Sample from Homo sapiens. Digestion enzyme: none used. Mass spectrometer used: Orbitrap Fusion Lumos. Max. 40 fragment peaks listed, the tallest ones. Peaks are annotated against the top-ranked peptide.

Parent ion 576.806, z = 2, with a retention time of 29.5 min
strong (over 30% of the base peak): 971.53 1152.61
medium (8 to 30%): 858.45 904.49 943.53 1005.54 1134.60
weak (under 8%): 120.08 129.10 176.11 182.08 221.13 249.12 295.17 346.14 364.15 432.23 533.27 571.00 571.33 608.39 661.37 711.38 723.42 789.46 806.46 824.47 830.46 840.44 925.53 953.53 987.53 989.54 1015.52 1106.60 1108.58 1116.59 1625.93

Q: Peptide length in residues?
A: 9 residues in total.

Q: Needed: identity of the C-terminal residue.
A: Y, tyrosine.

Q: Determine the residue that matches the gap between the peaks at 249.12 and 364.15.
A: They sit 115.03 apart, and that matches aspartate (D) (residue mass 115.03).

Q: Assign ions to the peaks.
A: 182.08 is y1, 295.17 is y2, 432.23 is y3, 533.27 is y4, 661.37 is y5, 789.46 is y6, 904.49 is y7, 1005.54 is y8, 249.12 is b2, 364.15 is b3, 858.45 is b7, 971.53 is b8, 987.53 is y8-H2O, 346.14 is b3-H2O, 840.44 is b7-H2O, 953.53 is b8-H2O, 221.13 is a2, 830.46 is a7, 1152.61 is precursor, 120.08 is immonium F

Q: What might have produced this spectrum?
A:
  FTDKKTHLY (99%)

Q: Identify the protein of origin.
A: Calnexin (CANX, P27824), residues 230 to 238.

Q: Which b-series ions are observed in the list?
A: b2, b3, b7 and b8.

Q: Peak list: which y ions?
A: y1, y2, y3, y4, y5, y6, y7 and y8.

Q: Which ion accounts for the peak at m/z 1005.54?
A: Peak at m/z 1005.54, assigned y8: the last 8 residues (TDKKTHLY), charge 1+.